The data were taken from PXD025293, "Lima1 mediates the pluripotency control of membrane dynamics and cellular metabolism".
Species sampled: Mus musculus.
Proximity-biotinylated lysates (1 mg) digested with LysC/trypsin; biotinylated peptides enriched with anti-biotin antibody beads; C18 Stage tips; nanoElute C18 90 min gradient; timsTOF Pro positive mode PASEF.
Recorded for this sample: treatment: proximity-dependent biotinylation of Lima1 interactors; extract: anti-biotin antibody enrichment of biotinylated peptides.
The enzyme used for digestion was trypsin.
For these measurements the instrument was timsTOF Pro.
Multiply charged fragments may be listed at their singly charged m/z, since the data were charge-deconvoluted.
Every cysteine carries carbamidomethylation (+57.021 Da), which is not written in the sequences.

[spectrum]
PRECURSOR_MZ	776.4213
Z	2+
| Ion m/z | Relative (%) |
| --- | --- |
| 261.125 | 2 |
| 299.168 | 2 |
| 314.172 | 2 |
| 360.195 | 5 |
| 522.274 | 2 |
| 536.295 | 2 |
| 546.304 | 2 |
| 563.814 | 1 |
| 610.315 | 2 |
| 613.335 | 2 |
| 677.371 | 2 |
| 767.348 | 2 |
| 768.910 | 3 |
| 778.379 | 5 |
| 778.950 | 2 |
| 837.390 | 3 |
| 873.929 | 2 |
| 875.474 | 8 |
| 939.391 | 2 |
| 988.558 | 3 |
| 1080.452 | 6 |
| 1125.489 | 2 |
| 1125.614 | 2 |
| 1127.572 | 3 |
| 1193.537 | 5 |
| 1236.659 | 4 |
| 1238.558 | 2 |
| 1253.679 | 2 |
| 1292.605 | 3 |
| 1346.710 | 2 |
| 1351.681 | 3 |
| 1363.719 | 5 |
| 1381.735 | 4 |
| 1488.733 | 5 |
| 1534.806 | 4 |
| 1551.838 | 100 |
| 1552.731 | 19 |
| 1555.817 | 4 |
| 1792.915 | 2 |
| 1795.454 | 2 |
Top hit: GLQQHLCVVQLTR, 90%
Modifications: only the fixed ones
Theoretical neutral mass: 1550.8351 Da
Mass error: -4.6 ppm
Matched intensity: 57%
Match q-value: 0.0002
Protein: N-alpha-acetyltransferase 25, NatB auxiliary subunit (Naa25, Q8BWZ3)
Organism: Mus musculus
Observed mass: 1550.828 Da
Residues whose order the peaks leave open: G1-L2, C7-R13
Annotation:
| m/z | ion |
|---|---|
| 875.474 | y7 |
| 988.558 | y8 |
| 1125.614 | y9 |
| 1253.679 | y10 |
| 1381.735 | y11 |
| 299.168 | b3 |
| 677.371 | b6 |
| 1236.659 | y10-NH3 |
| 1363.719 | y11-H2O |
| 1551.838 | prec |